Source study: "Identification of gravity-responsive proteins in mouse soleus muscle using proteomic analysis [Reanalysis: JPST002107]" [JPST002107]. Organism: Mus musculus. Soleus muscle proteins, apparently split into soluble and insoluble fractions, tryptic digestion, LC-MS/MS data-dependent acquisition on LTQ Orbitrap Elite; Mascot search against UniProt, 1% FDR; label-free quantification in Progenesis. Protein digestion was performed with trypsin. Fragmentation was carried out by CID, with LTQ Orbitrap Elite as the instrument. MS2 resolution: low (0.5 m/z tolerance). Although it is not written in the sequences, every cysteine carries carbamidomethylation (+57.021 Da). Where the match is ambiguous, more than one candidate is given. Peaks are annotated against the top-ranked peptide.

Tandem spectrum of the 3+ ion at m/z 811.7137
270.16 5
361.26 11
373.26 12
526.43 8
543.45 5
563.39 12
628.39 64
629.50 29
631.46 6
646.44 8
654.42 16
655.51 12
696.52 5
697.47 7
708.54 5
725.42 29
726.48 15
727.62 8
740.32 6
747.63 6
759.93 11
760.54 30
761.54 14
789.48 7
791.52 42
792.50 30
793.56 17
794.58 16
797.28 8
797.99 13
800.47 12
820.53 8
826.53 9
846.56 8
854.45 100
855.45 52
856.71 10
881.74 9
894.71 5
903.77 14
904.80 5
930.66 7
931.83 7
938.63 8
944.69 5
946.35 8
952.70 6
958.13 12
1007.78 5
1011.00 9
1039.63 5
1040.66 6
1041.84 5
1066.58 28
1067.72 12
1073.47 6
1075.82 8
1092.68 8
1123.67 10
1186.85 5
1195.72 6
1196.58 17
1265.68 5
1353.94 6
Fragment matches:
270.16	b2-NH3
361.26	y3
563.39	b4
628.39	y6
629.50	y6 isotope
791.52	y7
903.77	b16++
938.63	y8
1039.63	y9
1092.68	b9
1123.67	y10-NH3
Possible sequences:
1) [Carbamyl]-KDLYANNVMSGGTTM[Oxidation]YPGIADR (confidence 20%)
2) K[Carbamyl]DLYANNVMSGGTTM[Oxidation]YPGIADR (confidence 10%)
The doubt is over which residue is modified.
Measured neutral mass: 2432.119 Da